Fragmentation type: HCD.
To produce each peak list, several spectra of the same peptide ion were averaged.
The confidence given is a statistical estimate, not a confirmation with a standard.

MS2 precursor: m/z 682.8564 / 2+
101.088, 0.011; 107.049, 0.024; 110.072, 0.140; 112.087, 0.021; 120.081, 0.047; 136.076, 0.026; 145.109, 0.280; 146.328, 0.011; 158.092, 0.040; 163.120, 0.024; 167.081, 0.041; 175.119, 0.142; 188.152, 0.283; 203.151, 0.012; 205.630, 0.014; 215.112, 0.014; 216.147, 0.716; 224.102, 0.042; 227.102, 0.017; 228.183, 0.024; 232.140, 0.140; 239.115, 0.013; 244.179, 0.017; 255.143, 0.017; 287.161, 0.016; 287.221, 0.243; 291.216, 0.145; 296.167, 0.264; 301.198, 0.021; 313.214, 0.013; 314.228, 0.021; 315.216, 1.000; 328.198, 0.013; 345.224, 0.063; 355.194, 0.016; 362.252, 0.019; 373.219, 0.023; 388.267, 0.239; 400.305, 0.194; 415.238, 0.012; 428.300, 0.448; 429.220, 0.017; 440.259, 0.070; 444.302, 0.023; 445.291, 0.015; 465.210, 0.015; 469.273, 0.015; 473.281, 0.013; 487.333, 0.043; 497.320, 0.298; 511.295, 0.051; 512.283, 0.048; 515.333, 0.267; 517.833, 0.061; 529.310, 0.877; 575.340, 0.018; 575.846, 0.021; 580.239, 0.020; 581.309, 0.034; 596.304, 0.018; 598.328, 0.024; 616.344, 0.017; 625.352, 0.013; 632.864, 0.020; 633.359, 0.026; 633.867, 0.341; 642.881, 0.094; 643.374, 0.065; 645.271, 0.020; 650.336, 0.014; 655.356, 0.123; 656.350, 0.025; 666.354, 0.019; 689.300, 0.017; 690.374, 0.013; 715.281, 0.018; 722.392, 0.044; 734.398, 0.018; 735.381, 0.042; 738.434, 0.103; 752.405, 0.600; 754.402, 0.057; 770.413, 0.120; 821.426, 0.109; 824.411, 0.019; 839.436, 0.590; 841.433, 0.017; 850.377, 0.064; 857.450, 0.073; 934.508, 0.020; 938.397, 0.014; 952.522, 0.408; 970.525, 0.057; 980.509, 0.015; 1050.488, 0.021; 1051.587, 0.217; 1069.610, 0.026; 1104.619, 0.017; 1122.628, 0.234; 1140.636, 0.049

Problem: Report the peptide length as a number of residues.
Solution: Number of residues: 12.

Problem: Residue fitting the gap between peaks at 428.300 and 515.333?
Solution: Observed difference: 87.033. Matching residue: serine (S). Residue mass: 87.032.

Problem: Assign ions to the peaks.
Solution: 175.119 [y1] | 232.140 [y2] | 345.224 [y3] | 529.310 [y5] | 850.377 [y8] | 1050.488 [y10] | 216.147 [b1] | 315.216 [b2] | 428.300 [b3] | 515.333 [b4] | 158.092 [y1-NH3] | 215.112 [y2-NH3] | 328.198 [y3-NH3] | 511.295 [y5-H2O] | 512.283 [y5-NH3] | 598.328 [y6-H3PO4] | 655.356 [y7-H3PO4] | 752.405 [y8-H3PO4] | 839.436 [y9-H3PO4] | 952.522 [y10-H3PO4] | 1051.587 [y11-H3PO4] | 497.320 [b4-H2O] | 738.434 [b7-H3PO4] | 188.152 [a1] | 287.221 [a2] | 400.305 [a3] | 487.333 [a4] | 633.867 [parent-H3PO4++] | 355.194 [int(ISPG)] | 112.087 [Imm-R-NH3] | 145.109 [tag ion] | 656.350 [y7-H3PO4 13C]

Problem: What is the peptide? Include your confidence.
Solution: [iTRAQ4plex]-AVISPGS[Phospho]PSLGR
Confidence: 0.99
Could also be: nothing close

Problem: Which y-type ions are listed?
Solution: y1, y2, y3, y5, y8 and y10.

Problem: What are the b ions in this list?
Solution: b1, b2, b3 and b4.